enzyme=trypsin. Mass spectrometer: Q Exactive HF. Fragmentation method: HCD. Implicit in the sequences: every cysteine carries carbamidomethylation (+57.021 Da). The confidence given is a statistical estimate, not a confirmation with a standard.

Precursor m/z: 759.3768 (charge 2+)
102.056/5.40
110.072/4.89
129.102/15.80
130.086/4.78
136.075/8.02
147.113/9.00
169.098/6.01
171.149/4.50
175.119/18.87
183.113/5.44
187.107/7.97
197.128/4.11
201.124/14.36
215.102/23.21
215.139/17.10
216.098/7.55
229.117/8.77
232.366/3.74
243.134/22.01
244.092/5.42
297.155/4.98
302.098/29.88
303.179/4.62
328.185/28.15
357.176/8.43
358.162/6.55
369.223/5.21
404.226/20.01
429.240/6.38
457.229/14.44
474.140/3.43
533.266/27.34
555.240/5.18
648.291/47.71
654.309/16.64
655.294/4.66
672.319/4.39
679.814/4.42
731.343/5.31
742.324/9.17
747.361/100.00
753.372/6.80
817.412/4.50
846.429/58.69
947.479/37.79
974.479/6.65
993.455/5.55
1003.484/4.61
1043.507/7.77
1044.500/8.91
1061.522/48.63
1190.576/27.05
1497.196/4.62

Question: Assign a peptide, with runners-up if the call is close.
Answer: VDLENTVVDETQR, confident

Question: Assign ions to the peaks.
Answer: 102.056 [imm E]; 175.119 [y1]; 183.113 [internal TV-H2O]; 187.107 [a2]; 201.124 [internal TV]; 215.102 [b2]; 215.139 [internal LE-CO]; 216.098 [internal NT]; 229.117 [internal DL]; 243.134 [internal LE]; 244.092 [internal EN]; 303.179 [y2]; 328.185 [b3]; 357.176 [internal LEN]; 358.162 [internal DLE]; 404.226 [y3]; 457.229 [b4]; 533.266 [y4]; 648.291 [y5]; 654.309 [b6-H2O]; 655.294 [b6-NH3]; 672.319 [b6]; 747.361 [y6]; 753.372 [b7-H2O]; 846.429 [y7]; 947.479 [y8]; 1043.507 [y9-H2O]; 1044.500 [y9-NH3]; 1061.522 [y9]; 1190.576 [y10]

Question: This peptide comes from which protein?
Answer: Oxysterol-binding protein-related protein 1A (ORP1A, O80866), residues 281 to 293 (not unique: other genes encoding it, 4).